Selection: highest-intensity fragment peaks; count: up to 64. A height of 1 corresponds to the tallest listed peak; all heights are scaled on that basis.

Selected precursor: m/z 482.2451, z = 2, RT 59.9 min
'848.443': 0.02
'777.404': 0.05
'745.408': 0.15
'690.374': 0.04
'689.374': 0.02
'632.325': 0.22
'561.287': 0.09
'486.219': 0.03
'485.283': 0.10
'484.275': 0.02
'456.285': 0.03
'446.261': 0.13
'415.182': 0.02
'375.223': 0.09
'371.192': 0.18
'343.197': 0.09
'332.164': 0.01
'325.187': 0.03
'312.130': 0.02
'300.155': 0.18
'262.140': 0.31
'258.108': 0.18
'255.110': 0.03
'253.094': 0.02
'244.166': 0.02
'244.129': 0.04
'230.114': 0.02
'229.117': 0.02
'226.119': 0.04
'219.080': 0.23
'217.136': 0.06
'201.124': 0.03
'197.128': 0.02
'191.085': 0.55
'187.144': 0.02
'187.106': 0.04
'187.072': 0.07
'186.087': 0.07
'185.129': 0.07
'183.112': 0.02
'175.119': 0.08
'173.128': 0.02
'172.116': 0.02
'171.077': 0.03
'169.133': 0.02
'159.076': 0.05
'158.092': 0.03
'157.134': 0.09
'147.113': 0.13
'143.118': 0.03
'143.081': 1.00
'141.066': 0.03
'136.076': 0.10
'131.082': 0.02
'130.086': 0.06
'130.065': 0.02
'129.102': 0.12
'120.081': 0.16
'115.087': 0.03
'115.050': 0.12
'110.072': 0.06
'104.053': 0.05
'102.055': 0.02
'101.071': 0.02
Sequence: SMIADAIDK, secure
Mods: none
Calculated monoisotopic mass: 962.4743 Da
Explained intensity: 49%
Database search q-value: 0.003
Neutral mass: 962.476 Da
Order not fixed by the main ion series: S1-M2
Ions assigned:
104.053 → M immonium
129.102 → y1-H2O
130.086 → y1-NH3
147.113 → y1
191.085 → a2
219.080 → b2
244.129 → y2-H2O
258.108 → ADA internal
262.140 → y2
300.155 → IAD internal
332.164 → b3
371.192 → IADA internal
375.223 → y3
415.182 → DAID internal
446.261 → y4
561.287 → y5
632.325 → y6
745.408 → y7

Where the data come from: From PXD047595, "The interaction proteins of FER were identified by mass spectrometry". The sample comes from Arabidopsis thaliana. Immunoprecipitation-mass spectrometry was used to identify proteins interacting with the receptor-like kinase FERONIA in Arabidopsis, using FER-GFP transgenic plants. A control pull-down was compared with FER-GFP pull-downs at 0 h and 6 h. The sample: genotype: FER-GFP transgenic; treatment: FER-GFP pull-down. Peptides were generated by digestion with trypsin. The instrument was Q Exactive Plus, and the fragmentation method was HCD.